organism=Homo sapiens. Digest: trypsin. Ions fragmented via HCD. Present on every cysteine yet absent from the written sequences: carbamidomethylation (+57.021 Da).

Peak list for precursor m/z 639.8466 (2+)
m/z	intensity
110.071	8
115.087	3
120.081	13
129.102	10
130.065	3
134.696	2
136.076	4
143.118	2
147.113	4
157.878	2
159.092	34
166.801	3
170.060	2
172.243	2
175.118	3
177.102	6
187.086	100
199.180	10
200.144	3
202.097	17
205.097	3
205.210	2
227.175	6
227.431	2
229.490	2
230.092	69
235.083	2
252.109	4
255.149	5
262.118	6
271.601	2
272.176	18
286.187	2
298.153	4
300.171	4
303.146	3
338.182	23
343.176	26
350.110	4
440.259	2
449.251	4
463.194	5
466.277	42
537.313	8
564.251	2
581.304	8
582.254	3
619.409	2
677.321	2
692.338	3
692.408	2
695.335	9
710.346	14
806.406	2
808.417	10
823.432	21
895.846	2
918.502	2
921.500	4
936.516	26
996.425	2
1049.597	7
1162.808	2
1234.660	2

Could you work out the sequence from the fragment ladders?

Charge 2+ and m/z 639.8466 put the neutral mass of the precursor at 1277.679 Da.

Series: y; read from: C-terminus; start: water plus a proton (19.018):
y1 147.113: +128.095 = K
y3 466.277: +319.164 = a mass that would fit R + Y
y4 581.304: +115.027 = D
y5 710.346: +129.042 = E
y6 823.432: +113.086 = L/I
y7 936.516: +113.084 = L/I
y8 1049.597: +113.081 = L/I
Gap from the last y ion to MH+: 229.09 = a mass that would fit D + N, or Q + T

With a proton (1.007) as the starting point, the b ladder from the N-terminus reads:
b(n) 230.092: +229.085 = a mass that would fit D + N
b(n) 343.176: +113.084 = L/I

From these steps alone: [gap 229.085]LLLED[gap 319.164]K. Leu and Ile weigh the same, so both are written L.

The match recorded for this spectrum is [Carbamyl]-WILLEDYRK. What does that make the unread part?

- [Carbamyl]-W: calculated 229.085, observed 229.085
- YR: calculated 319.164, observed 319.164
Calculated mass 1277.677 Da; observed 1277.679 Da.

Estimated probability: 99%
Fragment assignments: 129.102 = y1-H2O | 136.076 = Imm-Y | 147.113 = y1 | 159.092 = Imm-W | 199.180 = int. IL-CO | 202.097 = a1 | 227.175 = int. IL | 230.092 = b1 | 286.187 = y2-NH3 | 343.176 = b2 | 449.251 = y3-NH3 | 466.277 = y3 | 581.304 = y4 | 692.338 = y5-H2O | 710.346 = y5 | 806.406 = y6-NH3 | 823.432 = y6 | 918.502 = y7-H2O | 936.516 = y7 | 1049.597 = y8